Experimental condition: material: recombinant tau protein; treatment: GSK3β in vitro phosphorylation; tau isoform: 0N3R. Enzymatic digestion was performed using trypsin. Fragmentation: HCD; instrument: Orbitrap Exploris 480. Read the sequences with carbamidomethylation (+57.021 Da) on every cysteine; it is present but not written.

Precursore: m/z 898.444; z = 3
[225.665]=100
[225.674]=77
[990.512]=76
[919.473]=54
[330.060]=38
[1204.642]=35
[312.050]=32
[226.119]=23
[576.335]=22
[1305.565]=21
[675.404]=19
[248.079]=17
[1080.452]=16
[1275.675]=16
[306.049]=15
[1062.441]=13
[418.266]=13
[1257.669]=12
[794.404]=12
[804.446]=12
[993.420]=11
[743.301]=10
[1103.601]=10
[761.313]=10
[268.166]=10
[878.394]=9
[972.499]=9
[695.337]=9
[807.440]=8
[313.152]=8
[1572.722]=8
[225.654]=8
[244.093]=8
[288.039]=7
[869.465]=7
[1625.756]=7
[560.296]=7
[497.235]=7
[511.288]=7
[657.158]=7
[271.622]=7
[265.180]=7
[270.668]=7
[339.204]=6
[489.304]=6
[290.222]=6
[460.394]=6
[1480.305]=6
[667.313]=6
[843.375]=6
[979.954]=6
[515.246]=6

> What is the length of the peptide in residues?
Number of residues: 27.

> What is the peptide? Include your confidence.
SSTGSIDMVDSPQLATLADEVSASLAK - firm, 99%

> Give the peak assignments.
y4 = 418.266; y5 = 489.304; y6 = 576.335; y7 = 675.404; y8 = 804.446; y9 = 919.473; y10 = 990.512; y11 = 1103.601; y12 = 1204.642; y13 = 1275.675; y16^2+ = 807.440; b9 = 878.394; b10 = 993.420; b11 = 1080.452; b13 = 1305.565; y10-18 = 972.499; y13-18 = 1257.669; b6-18 = 515.246; b8-18 = 761.313; b11-18 = 1062.441; b16-18 = 1572.722; int(PQ) = 226.119; int(SPQ) = 313.152; int(PQL) = 339.204; int(PQLAT) = 511.288

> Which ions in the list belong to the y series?
y4, y5, y6, y7, y8, y9, y10, y11, y12, y13 and y16.